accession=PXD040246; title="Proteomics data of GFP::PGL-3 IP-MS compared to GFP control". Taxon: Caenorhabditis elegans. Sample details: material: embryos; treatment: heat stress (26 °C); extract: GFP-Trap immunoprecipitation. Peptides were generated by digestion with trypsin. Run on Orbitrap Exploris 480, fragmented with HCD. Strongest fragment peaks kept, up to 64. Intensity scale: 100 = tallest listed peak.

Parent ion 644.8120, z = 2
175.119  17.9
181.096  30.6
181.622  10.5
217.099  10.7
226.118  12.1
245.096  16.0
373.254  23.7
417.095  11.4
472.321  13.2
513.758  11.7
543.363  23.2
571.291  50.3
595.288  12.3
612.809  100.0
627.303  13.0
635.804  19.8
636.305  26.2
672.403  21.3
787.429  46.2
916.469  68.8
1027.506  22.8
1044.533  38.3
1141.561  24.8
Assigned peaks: 175.119: y1, 181.096: b2-CH4SO, 217.099: a2, 226.118: PQ internal, 245.096: b2, 373.254: y3, 472.321: y4, 513.758: y9-H2O++, 543.363: y5, 571.291: y10++, 612.809: precursor-CH4SO++, 635.804: precursor-H2O++, 636.305: precursor-NH3++, 672.403: y6, 787.429: y7, 916.469: y8, 1027.506: y9-NH3, 1044.533: y9
Sequence: M[+15.9949]PQEDEAVVVR (very high, 99%)
Elemental formula: C53H89N15O20S | Precursor error: -2.7 ppm | Share of listed intensity explained: 88% | Bond coverage: 9 of 10 | Protein match: Zygote defective protein 9 (zyg-9, G5EEM5) | Residues: 1254-1264 | Taxon: Caenorhabditis elegans | Order taken from the database: none